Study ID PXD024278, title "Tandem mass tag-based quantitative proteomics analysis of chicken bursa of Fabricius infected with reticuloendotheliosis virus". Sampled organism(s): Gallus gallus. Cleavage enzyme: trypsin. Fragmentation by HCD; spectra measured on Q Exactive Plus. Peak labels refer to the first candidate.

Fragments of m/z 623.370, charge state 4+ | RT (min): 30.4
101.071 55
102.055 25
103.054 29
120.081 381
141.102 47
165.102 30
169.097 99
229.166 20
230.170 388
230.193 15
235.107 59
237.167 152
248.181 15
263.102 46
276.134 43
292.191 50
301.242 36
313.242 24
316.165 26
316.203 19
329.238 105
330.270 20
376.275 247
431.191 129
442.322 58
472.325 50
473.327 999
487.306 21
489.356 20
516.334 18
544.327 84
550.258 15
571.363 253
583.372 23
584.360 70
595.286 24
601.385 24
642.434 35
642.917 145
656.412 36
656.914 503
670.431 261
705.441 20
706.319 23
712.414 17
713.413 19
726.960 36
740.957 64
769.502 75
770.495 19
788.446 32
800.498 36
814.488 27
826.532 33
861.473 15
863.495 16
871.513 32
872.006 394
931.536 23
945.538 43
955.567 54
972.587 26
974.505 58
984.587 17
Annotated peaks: 376.275 y1 +K[TMT6plex] | 473.327 y2 +P | 237.167 y2 2+ | 601.385 y3 +Q | 861.473 y11 2+ | 329.238 b1 +[TMT6plex]-V | 442.322 b2 +L | 571.363 b3 +E | 670.431 b4 +V | 769.502 b5 +V | 955.567 b7 +GE | 656.914 b8 2+ +K[TMT6plex] | 705.441 b9 2+ +P | 740.957 b10 2+ +A | 814.488 b11 2+ +F | 872.006 b12 2+ +D | 945.538 b13 2+ +F | 583.372 y3-H2O | 584.360 y3-NH3 | 301.242 a1 | 642.434 a4 | 141.102 int PA-CO | 169.097 int PA | 235.107 int FD-CO | 263.102 int FD | 276.134 int FQ | 316.165 int PAF | 431.191 int PAFD | 487.306 int EK[TMT6plex] | 544.327 int GEK[TMT6plex] | 706.319 int PAFDFQ | 101.071 imm(Q) | 102.055 imm(E) | 120.081 imm(F) | 230.170 whole tag
Possible peptides:
1) [TMT6plex]-VLEVVGEK[TMT6plex]PAFDFQPK[TMT6plex] (99%)
PTMs: a TMT 6/10/11-plex tag on the N-terminus, a TMT 6/10/11-plex tag on K8 and a TMT 6/10/11-plex tag on K16
Monoisotopic mass: 2489.4502 Da
Bond coverage: 14 of 15